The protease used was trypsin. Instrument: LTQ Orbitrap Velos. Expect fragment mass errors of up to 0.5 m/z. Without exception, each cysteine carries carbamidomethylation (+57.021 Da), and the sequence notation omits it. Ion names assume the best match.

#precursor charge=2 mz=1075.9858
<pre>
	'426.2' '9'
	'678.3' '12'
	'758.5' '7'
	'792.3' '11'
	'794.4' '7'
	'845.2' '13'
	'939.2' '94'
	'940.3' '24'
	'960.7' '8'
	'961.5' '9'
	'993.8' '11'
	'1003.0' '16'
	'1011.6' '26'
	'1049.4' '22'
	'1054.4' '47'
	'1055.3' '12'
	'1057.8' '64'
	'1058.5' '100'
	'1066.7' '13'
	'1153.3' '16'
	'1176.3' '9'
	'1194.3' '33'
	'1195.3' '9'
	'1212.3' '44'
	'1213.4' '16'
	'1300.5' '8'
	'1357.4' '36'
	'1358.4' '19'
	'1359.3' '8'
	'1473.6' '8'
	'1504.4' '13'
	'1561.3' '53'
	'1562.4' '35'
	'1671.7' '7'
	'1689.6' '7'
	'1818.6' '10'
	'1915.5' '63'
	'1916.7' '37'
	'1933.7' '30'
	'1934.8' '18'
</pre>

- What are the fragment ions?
  y6 (678.3); y7 +N (792.3); y8 +F (939.2); y9 +D (1054.4); y10 +V (1153.3); y11 +F (1300.5); y12 +G (1357.4); y13 +F (1504.4); y14 +G (1561.3); y18^2 (960.7); y19^2 +T (1011.6); b8 (794.4); b12 (1212.3); b14 +FN (1473.6); b17 +SEE (1818.6); b18 +D (1933.7); b12-H2O (1194.3); b18-H2O (1915.5); y15^2 or b16^2 (845.2); p-H2O^2 (1066.7); y8 isotope (940.3); y9 isotope (1055.3); b12-H2O isotope (1195.3); b12 isotope (1213.4); y12 isotope (1358.4); y14 isotope (1562.4); b18-H2O isotope (1916.7); b18 isotope (1934.8)

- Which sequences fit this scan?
  ETGSSKGFGFVDFNSEEDAK
Estimated probability: 99%